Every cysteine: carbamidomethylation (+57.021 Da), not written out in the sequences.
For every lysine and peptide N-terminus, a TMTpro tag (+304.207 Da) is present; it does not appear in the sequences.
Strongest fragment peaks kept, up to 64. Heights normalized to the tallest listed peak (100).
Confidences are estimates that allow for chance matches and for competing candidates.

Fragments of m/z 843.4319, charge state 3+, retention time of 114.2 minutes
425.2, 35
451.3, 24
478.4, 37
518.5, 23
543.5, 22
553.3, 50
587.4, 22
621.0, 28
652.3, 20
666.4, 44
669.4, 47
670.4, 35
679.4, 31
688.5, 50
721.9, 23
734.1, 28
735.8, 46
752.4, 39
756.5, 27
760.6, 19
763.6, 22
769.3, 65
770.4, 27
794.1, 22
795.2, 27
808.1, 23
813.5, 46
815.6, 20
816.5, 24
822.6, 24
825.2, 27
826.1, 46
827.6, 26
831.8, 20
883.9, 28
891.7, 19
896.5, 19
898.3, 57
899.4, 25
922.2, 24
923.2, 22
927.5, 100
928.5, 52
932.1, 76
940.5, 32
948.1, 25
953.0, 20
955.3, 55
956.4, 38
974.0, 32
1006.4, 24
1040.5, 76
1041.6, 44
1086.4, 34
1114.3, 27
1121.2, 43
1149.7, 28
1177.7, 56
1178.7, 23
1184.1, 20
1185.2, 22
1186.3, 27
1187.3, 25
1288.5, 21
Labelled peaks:
425.2 y_3 +HLR
553.3 y_4 +Q
666.4 y_5 +L
813.5 y_6 +F
927.5 y_7 +N
1040.5 y_8 +L
621.0 y_10^2+ +SL
721.9 y_12^2+ +SD
769.3 b_4
898.3 b_5 +E
955.3 b_6 +G
1086.4 b_7 +M
1288.5 b_9 +SD
688.5 b_10^2+ +S
932.1 b_14^2+
1121.2 b_17^2+ +LQH
1177.7 b_18^2+ +L
652.3 b_3-H2O
679.4 b_10-H2O^2+
735.8 b_11-H2O^2+
587.4 y_15^3+ or b_8^2+
770.4 b_4 M+1
899.4 b_5 M+1
928.5 y_7 M+1
956.4 b_6 M+1
1041.6 y_8 M+1
Peptide: DYSVEGMSDSLLNFLQHLR
How sure: very strong
Modifications: only the fixed ones
Elemental formula: C105[13C]7H175N27[15N]2O35S
Theoretical neutral mass: 2527.2702 Da
Mass error: +1.5 ppm
Explained intensity: 54%
Cleavages seen: 14 of 18
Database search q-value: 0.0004
From protein: General transcription factor IIH subunit 4 (GTF2H4, Q92759)
Species: Homo sapiens

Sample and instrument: The sample is from Homo sapiens. Conditions of this sample: material: retina (macular punch inferior to fovea); mixed in multiplex: post-mortem interval 12 h and 18 h, 7 donors; fraction: high pH fraction 34% acetonitrile. For digestion, trypsin was used. Acquisition details: instrument Orbitrap Eclipse, fragmentation CID. Fragment m/z values are accurate only to about 0.5.